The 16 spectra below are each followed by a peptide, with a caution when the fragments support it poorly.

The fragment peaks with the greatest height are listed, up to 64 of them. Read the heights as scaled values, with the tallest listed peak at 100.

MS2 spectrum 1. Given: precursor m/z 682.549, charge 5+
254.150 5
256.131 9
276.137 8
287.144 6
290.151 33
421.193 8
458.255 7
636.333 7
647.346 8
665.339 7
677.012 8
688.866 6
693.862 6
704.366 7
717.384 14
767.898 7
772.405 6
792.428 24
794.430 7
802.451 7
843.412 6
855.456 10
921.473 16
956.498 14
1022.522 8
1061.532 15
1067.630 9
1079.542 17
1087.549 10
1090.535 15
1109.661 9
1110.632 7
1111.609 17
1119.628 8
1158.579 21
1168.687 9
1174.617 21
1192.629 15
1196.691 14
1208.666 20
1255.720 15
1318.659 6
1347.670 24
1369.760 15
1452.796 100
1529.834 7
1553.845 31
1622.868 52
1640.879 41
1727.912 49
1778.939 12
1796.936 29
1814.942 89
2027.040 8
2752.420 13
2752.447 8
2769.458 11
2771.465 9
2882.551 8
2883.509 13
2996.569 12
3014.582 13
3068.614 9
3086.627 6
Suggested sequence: unknown

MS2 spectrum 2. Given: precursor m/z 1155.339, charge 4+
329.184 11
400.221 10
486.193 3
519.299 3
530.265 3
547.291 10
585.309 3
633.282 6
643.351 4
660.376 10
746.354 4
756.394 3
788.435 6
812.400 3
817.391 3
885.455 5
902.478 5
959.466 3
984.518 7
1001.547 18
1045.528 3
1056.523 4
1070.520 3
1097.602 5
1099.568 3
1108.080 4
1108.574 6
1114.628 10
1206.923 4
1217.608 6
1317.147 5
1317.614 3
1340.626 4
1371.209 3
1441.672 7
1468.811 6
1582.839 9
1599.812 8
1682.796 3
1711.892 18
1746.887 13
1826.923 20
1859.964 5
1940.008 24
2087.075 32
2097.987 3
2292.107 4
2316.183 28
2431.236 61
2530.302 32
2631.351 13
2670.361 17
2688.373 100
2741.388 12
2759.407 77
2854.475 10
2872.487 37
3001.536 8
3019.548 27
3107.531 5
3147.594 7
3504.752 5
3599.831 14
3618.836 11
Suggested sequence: TNIAFLQNVLNN[Deamidated]QQFLAGTVDTQFIDENPELFQLRPAQNR
Conf.: 50%
Close rivals: TNIAFLQNVLN[Deamidated]NQQFLAGTVDTQFIDENPELFQLRPAQNR (45%)
Localization is not certain.
Identified fragments, assuming the first:
mz,ion
329.184,b3
400.221,b4
519.299,a5
530.265,b5-NH3
547.291,b5
585.309,y5
643.351,b6-NH3
660.376,b6
788.435,b7
885.455,b8-NH3
902.478,b8
984.518,b9-NH3
1001.547,b9
1097.602,b10-NH3
1099.568,y18-NH3^2+
1108.080,y18^2+
1108.574,y18^2+ M+1
1114.628,b10
1371.209,y24-H2O^2+
1468.811,y12
1582.839,y13
1599.812,b14
1711.892,y14
1746.887,b15
1826.923,y15
1859.964,b16
1940.008,y16
2087.075,y17
2316.183,y19
2431.236,y20
2530.302,y21
2631.351,y22
2670.361,y23-H2O
2688.373,y23
2741.388,y24-H2O
2759.407,y24
2854.475,y25-H2O
2872.487,y25
3001.536,y26-H2O
3019.548,y26
3147.594,y27
3504.752,y30
3599.831,y31-H2O
3618.836,b32-H2O

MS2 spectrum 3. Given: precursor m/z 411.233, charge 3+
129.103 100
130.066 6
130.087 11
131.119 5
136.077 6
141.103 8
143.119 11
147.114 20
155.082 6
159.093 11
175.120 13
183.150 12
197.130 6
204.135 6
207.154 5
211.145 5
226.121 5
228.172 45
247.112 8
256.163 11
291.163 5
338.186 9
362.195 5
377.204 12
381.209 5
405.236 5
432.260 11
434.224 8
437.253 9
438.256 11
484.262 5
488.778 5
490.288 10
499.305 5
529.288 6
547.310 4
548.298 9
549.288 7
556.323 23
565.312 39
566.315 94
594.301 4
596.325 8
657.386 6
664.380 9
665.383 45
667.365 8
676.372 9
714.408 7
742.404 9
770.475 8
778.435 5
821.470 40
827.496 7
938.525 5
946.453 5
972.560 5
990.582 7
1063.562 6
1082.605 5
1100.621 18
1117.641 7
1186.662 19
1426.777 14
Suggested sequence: RK[Carbamidomethyl]VDWLTEK
Conf.: 35%
Close rivals: nothing close
Identified fragments:
mz,ion
129.103,y1-H2O
130.066,y2-NH3^2+
130.087,y1-NH3
147.114,y1
159.093,immonium W
377.204,y3
490.288,y4
529.288,y8-H2O^2+
556.323,b4
676.372,y5
714.408,a5
742.404,b5
938.525,b7-H2O

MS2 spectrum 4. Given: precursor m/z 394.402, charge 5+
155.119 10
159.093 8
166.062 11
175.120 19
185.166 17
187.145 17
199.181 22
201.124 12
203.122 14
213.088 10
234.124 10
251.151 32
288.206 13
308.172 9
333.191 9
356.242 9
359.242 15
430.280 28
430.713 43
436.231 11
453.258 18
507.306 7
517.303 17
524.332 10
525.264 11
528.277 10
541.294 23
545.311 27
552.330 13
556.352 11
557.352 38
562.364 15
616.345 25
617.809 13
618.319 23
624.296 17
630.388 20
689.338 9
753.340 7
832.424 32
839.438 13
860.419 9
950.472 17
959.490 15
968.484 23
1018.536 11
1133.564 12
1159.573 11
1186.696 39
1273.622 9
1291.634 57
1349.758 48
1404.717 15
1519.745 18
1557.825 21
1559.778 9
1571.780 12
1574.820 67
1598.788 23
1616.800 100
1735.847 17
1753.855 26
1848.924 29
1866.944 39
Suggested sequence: TLHPDLGTDKDK[Carbamidomethyl]EQWK
Conf.: 30%
Close rivals: TLHPDLGTDK[Carbamidomethyl]DKEQWK (30%); TLHPDLGTDKDKE[Carbamidomethyl]QWK (5%); TLHPDLGTDKD[Carbamidomethyl]KEQWK (5%)
Localization is not certain.
Identified fragments, assuming the first:
mz,ion
159.093,immonium W
187.145,a2
333.191,y2
617.809,y9^2+
1018.536,y7
1133.564,y8
1273.622,y10-H2O
1291.634,y10
1404.717,y11
1519.745,y12
1598.788,y13-H2O
1616.800,y13
1735.847,y14-H2O
1753.855,y14
1848.924,y15-H2O
1866.944,y15

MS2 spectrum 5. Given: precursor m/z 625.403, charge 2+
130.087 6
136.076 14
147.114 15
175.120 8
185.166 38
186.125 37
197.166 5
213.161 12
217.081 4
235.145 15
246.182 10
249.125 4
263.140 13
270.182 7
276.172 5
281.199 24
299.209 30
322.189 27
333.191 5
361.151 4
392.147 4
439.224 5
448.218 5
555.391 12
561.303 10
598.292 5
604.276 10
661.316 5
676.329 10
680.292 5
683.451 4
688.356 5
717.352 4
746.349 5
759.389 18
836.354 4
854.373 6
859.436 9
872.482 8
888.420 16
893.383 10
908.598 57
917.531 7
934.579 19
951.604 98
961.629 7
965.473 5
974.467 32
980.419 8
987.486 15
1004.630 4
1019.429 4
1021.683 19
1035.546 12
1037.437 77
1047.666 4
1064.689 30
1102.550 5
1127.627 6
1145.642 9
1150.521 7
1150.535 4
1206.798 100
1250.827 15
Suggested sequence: GKLPK[Carbamyl]QPVIVK
Conf.: 90%
Close rivals: nothing close
Identified fragments:
mz,ion
130.087,y1-NH3
147.114,y1
186.125,b2
246.182,y2
281.199,b3-H2O
299.209,b3
555.391,y5
683.451,y6
934.579,y8-NH3
951.604,y8
1004.630,b9
1047.666,y9-NH3
1064.689,y9

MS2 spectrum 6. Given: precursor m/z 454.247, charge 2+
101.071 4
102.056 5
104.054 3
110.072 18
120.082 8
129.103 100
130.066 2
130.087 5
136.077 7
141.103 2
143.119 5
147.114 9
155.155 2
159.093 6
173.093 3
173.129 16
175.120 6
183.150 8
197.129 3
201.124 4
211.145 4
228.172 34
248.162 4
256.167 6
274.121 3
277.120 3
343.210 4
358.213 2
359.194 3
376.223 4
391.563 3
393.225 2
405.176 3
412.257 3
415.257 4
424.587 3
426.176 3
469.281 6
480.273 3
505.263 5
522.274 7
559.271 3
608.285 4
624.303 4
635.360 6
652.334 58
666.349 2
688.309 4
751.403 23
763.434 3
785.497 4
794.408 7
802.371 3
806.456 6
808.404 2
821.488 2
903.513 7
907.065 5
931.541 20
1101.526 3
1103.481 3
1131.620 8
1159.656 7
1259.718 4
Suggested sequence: [Carbamidomethyl]-VVFEQTK
Conf.: 70%
Close rivals: nothing close
Identified fragments:
mz,ion
101.071,immonium Q
102.056,immonium E
120.082,immonium F
129.103,a1
130.087,y1-NH3
147.114,y1
228.172,a2
248.162,y2
256.167,b2
277.120,internal FE
358.213,y3-H2O
359.194,y3-NH3
376.223,y3
405.176,internal FEQ
505.263,y4
652.334,y5
751.403,y6

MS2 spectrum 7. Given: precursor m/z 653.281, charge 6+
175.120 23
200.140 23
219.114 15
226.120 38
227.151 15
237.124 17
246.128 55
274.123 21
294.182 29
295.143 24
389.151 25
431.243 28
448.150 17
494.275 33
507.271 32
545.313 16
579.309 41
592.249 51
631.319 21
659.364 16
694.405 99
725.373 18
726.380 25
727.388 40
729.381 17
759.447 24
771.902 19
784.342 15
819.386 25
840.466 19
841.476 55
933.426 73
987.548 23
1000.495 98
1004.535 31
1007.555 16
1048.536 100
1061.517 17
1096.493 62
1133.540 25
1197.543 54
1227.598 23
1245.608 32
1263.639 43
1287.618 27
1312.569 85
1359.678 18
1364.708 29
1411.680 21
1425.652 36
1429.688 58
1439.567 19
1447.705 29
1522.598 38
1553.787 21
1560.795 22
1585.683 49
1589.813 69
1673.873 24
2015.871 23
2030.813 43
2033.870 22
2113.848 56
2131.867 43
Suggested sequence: AKS[Phospho]PQPPVEEEDEHFDDTVVC[Carbamidomethyl]LDTYNC[Carbamidomethyl]DLHFK
Conf.: 85%
Close rivals: nothing close
Identified fragments:
mz,ion
200.140,b2
294.182,y2
389.151,internal C[Carbamidomethyl]LD
431.243,y3
494.275,b5-H3PO4
592.249,b5
784.342,y12-H2O^2+
819.386,y6
933.426,y7
1096.493,y8
1197.543,y9
1312.569,y10
1425.652,y11
1585.683,y12
2030.813,b17
2033.870,b18-H3PO4
2113.848,b18-H2O
2131.867,b18

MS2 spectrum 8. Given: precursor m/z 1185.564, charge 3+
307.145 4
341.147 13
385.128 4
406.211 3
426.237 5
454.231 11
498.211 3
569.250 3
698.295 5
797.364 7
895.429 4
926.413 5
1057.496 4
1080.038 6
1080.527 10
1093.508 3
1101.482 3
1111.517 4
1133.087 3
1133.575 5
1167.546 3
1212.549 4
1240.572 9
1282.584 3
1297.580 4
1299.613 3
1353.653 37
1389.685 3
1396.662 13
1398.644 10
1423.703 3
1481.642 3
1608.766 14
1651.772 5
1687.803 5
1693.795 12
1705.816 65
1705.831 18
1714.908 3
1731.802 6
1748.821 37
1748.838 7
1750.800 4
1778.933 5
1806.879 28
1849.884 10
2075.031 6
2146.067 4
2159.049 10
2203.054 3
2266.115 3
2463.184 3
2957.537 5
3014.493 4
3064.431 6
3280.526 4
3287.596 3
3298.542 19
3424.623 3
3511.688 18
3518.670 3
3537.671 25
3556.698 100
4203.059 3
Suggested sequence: SHC[Carbamidomethyl]IAEVEK[Carbamyl]DAIPENLPPLTADFAEDKDVC[Carbamidomethyl]K
Conf.: 75%
Close rivals: nothing close
Identified fragments:
mz,ion
307.145,y2
341.147,internal PEN
385.128,b3
406.211,y3
454.231,internal IPEN
498.211,b4
569.250,b5
698.295,b6
797.364,b7
926.413,b8
1080.038,y19^2+
1093.508,y9-H2O
1111.517,y9
1212.549,b10
1297.580,y11
1396.662,b12
1398.644,y12
1608.766,y14
1687.803,y15-H2O
1705.816,y15
1849.884,b16
2159.049,y19

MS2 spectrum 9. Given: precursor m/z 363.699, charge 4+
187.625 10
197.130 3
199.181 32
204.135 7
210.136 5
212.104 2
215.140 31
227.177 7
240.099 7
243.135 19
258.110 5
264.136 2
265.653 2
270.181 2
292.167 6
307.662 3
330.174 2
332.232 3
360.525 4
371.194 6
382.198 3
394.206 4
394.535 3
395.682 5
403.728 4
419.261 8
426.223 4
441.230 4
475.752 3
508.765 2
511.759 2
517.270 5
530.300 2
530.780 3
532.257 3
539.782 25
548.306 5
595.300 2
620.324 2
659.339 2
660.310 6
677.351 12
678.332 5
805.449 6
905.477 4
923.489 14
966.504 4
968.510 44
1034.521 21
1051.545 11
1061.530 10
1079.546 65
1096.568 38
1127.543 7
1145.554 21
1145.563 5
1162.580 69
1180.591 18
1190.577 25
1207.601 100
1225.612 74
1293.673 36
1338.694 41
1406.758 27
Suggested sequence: LLEQYKEESKK[Carbamidomethyl]
Conf.: 45%
Close rivals: LLEQYKEESK[Carbamidomethyl]K (30%)
Localization is not certain.
Identified fragments, assuming the first:
mz,ion
199.181,a2
204.135,y1
210.136,y3^2+
215.140,internal LE-CO
227.177,b2
240.099,internal EQ-H2O
243.135,internal LE
258.110,internal EQ
265.653,y4-H2O^2+
292.167,internal YK
330.174,y5-H2O^2+
332.232,y2
371.194,internal LEQ
419.261,y3
475.752,y7-H2O^2+
517.270,b8^2+
530.300,y4-H2O
539.782,y8-H2O^2+
548.306,y4
659.339,y5-H2O
677.351,y5
805.449,y6
968.510,y7
1079.546,y8-NH3
1096.568,y8
1207.601,y9-H2O
1225.612,y9
1338.694,y10

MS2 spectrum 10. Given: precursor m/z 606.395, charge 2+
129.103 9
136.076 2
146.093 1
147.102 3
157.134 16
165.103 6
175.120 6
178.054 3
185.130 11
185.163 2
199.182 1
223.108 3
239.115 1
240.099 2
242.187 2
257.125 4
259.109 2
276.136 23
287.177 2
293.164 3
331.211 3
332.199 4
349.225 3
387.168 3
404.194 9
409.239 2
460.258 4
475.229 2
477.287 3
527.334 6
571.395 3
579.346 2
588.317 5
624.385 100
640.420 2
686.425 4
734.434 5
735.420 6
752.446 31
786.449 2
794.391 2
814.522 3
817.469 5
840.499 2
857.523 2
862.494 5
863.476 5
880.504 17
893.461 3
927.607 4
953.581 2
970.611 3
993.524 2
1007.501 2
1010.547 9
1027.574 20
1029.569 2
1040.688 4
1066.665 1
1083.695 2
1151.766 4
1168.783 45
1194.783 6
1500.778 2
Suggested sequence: KLIK[Carbamyl]DGLIIR
Conf.: 40%
Close rivals: nothing close
Identified fragments:
mz,ion
175.120,y1
242.187,b2
571.395,y5
686.425,y6
840.499,y7-NH3
857.523,y7
953.581,y8-NH3
970.611,y8
1066.665,y9-NH3
1083.695,y9

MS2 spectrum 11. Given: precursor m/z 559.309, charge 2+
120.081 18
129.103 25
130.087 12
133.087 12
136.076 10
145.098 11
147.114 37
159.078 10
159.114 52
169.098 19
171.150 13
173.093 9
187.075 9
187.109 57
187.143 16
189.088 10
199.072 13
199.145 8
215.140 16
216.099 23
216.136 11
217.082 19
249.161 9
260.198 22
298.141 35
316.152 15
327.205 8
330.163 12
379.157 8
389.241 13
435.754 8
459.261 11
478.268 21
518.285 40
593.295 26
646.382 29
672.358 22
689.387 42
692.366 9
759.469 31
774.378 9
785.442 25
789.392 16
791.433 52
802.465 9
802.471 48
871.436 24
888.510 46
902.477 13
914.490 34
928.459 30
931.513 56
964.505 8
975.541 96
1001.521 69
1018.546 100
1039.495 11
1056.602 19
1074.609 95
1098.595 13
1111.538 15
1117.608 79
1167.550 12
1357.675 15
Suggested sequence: VSELK[Carbamyl]EELK
Conf.: 90%
Close rivals: nothing close
Identified fragments:
mz,ion
129.103,y1-H2O
130.087,y1-NH3
147.114,y1
159.114,a2
169.098,b2-H2O
187.109,b2
260.198,y2
298.141,b3-H2O
316.152,b3
389.241,y3
518.285,y4
672.358,y5-NH3
689.387,y5
785.442,y6-NH3
802.465,y6
914.490,y7-NH3
931.513,y7
1001.521,y8-NH3
1018.546,y8
1117.608,parent

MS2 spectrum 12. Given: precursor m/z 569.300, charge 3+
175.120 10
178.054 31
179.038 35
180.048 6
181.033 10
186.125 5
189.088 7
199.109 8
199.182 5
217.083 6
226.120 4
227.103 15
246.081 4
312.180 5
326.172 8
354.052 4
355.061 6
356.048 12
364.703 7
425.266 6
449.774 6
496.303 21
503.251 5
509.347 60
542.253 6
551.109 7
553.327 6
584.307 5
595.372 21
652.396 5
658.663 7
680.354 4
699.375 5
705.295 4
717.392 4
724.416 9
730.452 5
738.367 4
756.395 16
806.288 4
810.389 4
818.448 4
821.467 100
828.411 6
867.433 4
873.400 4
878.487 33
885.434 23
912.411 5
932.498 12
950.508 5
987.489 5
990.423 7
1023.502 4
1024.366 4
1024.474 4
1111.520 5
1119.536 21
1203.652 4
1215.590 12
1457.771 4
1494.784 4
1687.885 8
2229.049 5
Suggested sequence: DTGK[Carbamidomethyl]TPVEPEVAIHR
Conf.: 45%
Close rivals: nothing close
Identified fragments:
mz,ion
175.120,y1
189.088,a2
217.083,b2
312.180,y2
326.172,internal PVE
425.266,y3
496.303,y4
595.372,y5
724.416,y6
756.395,b7
821.467,y7
867.433,b8-H2O
885.434,b8
932.498,y8-H2O
950.508,y8

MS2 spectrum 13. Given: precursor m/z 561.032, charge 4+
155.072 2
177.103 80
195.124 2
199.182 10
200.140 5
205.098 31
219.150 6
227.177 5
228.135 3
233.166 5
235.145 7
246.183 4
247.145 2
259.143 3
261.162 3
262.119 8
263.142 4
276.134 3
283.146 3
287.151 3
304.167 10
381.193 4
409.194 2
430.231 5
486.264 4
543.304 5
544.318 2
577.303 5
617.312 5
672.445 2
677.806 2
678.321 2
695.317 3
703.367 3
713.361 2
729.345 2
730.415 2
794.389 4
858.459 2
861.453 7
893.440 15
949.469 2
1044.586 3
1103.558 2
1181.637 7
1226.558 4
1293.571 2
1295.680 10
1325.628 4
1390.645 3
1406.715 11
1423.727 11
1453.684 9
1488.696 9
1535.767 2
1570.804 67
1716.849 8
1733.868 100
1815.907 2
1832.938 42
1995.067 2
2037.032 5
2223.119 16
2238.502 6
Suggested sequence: GFGFVYFQNHDAADK[Carbamidomethyl]AAVVK
Conf.: 70%
Close rivals: nothing close
Identified fragments:
mz,ion
177.103,a2
205.098,b2
219.150,internal FV-CO
235.145,internal VY-CO
246.183,y2
247.145,internal FV
262.119,b3
263.142,internal VY
276.134,internal FQ
304.167,internal GFV
381.193,a4
409.194,b4
672.445,y6
703.367,y13-H2O^2+
1044.586,y10
1181.637,y11
1295.680,y12
1406.715,y13-NH3
1423.727,y13
1570.804,y14
1716.849,y15-NH3
1733.868,y15
1815.907,y16-NH3
1832.938,y16
2037.032,y18

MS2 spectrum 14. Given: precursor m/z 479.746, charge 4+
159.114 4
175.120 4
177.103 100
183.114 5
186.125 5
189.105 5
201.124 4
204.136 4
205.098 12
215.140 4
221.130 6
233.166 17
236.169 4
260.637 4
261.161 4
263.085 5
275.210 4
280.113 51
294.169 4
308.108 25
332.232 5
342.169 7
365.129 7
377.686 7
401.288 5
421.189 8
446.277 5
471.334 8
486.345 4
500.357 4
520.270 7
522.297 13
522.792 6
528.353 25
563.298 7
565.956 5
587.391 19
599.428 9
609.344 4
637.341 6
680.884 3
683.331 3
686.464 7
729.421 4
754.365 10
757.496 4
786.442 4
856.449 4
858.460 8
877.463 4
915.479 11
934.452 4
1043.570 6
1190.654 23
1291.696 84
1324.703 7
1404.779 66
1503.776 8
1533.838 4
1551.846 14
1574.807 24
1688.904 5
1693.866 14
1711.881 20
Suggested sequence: GFC[Carbamidomethyl]FITFK[Carbamidomethyl]EEEPVKK
Conf.: 25%
Close rivals: GFC[Carbamidomethyl]FITFKEEEPVKK[Carbamidomethyl] (20%); GFC[Carbamidomethyl]FITFKEEEPVK[Carbamidomethyl]K (10%); GFC[Carbamidomethyl]FITFKEEE[Carbamidomethyl]PVKK (5%)
Localization is not certain.
Identified fragments, assuming the first:
mz,ion
177.103,a2
205.098,b2
215.140,internal IT
233.166,internal FI-CO
236.169,y4^2+
261.161,internal FI
275.210,y2
280.113,internal FC[Carbamidomethyl]-CO
308.108,internal FC[Carbamidomethyl]
365.129,b3
471.334,y4
522.297,y8^2+
637.341,y10-H2O^2+
729.421,y6
856.449,y13^2+
858.460,y7
1043.570,y8
1190.654,y9
1291.696,y10
1404.779,y11
1533.838,y12-H2O
1551.846,y12
1693.866,y13-H2O
1711.881,y13

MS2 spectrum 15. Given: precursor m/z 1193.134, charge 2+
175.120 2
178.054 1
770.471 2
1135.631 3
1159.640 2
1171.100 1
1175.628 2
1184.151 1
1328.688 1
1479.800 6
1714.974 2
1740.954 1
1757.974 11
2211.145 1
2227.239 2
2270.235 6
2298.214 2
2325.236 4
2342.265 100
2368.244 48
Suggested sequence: DVQIGDIVTVGEC[Carbamidomethyl]RPLSK[Carbamyl]TVR
Conf.: 35%
Close rivals: nothing close
Identified fragments:
mz,ion
175.120,y1
1135.631,y20^2+
1159.640,y9
1328.688,y11-NH3
1740.954,y15-NH3
1757.974,y15
2211.145,b20
2270.235,y20

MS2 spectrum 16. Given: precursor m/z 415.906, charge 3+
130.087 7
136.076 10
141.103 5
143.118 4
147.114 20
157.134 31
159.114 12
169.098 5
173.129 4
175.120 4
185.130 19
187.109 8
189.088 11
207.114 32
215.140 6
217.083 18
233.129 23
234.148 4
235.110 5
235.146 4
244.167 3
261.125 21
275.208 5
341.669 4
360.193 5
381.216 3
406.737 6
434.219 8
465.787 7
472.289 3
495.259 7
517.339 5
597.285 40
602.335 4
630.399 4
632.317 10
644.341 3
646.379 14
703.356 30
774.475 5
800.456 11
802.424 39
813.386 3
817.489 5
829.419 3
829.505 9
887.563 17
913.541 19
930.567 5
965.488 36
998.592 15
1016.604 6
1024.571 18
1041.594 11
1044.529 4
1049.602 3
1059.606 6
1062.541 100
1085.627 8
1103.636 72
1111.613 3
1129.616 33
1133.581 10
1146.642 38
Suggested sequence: VSELK[Carbamyl]EELKK
Conf.: 90%
Close rivals: nothing close
Identified fragments:
mz,ion
130.087,y1-NH3
147.114,y1
159.114,a2
169.098,b2-H2O
187.109,b2
275.208,y2
465.787,y7^2+
517.339,y4
646.379,y5
800.456,y6-NH3
817.489,y6
913.541,y7-NH3
930.567,y7
1041.594,y8-H2O
1059.606,y8
1129.616,y9-NH3
1146.642,y9

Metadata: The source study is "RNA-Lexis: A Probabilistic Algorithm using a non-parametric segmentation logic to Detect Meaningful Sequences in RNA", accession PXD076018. Organism(s): Homo sapiens. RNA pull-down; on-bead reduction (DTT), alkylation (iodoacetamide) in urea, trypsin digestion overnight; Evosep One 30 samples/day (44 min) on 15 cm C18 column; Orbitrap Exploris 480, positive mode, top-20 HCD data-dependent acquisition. Enzymatic digestion was performed using trypsin. The spectra were recorded on Orbitrap Exploris 480. The peak lists were processed by MaxQuant, which moves fragments of known charge to their 1+ m/z.